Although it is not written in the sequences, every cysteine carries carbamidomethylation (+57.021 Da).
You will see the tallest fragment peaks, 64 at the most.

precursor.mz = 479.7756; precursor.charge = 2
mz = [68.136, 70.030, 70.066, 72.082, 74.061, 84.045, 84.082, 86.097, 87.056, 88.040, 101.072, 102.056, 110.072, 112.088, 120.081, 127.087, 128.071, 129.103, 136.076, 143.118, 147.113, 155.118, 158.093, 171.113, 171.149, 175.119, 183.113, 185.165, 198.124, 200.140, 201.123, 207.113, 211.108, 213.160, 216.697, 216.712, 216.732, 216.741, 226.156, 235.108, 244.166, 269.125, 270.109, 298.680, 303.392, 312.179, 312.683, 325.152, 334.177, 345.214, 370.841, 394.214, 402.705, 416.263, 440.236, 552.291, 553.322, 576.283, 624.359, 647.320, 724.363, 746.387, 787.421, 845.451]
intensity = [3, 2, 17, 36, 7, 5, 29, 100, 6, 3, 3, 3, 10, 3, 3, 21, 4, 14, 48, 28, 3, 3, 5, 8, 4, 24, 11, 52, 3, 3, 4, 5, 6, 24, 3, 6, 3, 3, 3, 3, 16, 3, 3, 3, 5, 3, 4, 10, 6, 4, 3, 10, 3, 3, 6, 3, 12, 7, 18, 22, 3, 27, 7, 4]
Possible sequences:
1. IVVAACTPK, probability 99%
Modifications: only the fixed ones
Formula: C42H75N11O12S
Monoisotopic mass: 957.5317 Da
Error: +5.1 ppm
Matched intensity: 57%
Cleavages seen: 7 of 8
Protein: H(2)/formate:CoB-CoM heterodisulfide,ferredoxin reductase subunit A (hdrA, Q6LWL2)
Position in protein: 66-74
Species: Methanococcus maripaludis
Residues the ladder does not order: A5-C6
Peak assignments: 70.066 immonium P; 72.082 immonium V; 74.061 immonium T; 84.082 immonium K-NH3; 86.097 immonium L/I; 129.103 y1-H2O; 143.118 int VA-CO; 147.113 y1; 171.113 int VA; 185.165 a2; 213.160 b2; 226.156 y2-H2O; 244.166 y2; 345.214 y3; 576.283 y5; 647.320 y6; 746.387 y7; 845.451 y8

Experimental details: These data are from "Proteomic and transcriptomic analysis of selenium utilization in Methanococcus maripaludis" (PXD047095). Biological source: Methanococcus maripaludis. Recorded for this sample: strain: JJ (DSM 2067); genome: CP026606; material: cells; medium: McSe medium. Enzyme used for proteolysis: trypsin. Instrument = Q Exactive; fragmentation = HCD.